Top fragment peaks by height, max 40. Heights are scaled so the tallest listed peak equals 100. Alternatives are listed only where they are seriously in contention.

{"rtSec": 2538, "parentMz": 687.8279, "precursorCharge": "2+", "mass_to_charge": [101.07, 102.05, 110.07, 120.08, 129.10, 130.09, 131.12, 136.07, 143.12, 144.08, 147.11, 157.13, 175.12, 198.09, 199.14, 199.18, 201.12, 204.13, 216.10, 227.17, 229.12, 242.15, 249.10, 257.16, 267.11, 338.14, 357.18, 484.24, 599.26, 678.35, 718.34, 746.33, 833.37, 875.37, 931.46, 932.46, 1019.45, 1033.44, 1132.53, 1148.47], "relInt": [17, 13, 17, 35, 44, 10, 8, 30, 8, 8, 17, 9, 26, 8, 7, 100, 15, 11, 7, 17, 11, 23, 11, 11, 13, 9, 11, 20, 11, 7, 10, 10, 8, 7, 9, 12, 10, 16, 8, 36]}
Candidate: LIDGTEFDSSYK [very strong]
PTMs: none
Explained intensity: 59%
Bond coverage: 7 of 11
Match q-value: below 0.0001
Protein: peptidylprolyl isomerase (PTTT1_LOCUS2997, A0A8J9X2Q7)
Species: Phaeodactylum tricornutum
Annotated peaks:
ion	m/z
imm. E	102.05
imm. F	120.08
y1-18	129.10
y1-17	130.09
imm. Y	136.07
y1	147.11
a2	199.18
int(ID-28)	201.12
b2	227.17
int(ID)	229.12
y4	484.24
y5	599.26
y6	746.33
y7	875.37
y9	1033.44
y10	1148.47

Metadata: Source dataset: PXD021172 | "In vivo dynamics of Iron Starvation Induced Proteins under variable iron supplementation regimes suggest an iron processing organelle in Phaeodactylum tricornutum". Sample origin: Phaeodactylum tricornutum. The sample: material: cells. enzyme=trypsin. Spectra from Q Exactive Plus.